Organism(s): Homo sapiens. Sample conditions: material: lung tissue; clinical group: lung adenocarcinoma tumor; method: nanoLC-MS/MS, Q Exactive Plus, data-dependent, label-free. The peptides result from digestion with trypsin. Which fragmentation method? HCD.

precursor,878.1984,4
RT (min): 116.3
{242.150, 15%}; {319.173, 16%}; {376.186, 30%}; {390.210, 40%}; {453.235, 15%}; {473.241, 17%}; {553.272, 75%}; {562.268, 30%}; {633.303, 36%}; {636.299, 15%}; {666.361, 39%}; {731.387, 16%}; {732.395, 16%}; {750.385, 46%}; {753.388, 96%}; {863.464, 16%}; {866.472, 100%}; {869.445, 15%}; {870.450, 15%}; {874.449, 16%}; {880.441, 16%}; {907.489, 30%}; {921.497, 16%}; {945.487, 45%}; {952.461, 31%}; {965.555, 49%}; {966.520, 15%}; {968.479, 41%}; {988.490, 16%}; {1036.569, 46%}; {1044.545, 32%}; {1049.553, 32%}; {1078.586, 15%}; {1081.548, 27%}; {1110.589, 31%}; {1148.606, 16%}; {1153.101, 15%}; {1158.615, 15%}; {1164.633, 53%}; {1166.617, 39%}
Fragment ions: 242.150 QI internal, 319.173 y3, 390.210 y4, 553.272 y5, 562.268 PAMYV internal, 633.303 PAMYVA internal, 666.361 y6, 731.387 b6, 732.395 b6 13C, 753.388 y7, 866.472 y8, 965.555 y9, 1036.569 y10, 1164.633 y11
Candidate sequences:
1) EKMTQIMFETFNVPAMYVAIQAVLSLYASGR as its M+1 isotope - strong
Modified residues: none
Calculated mass: 3507.7604 Da
Intensity explained: 50%
Bond coverage: 10 of 30
Stretches of unproven order: E1-I6, M7-I20, S29-R31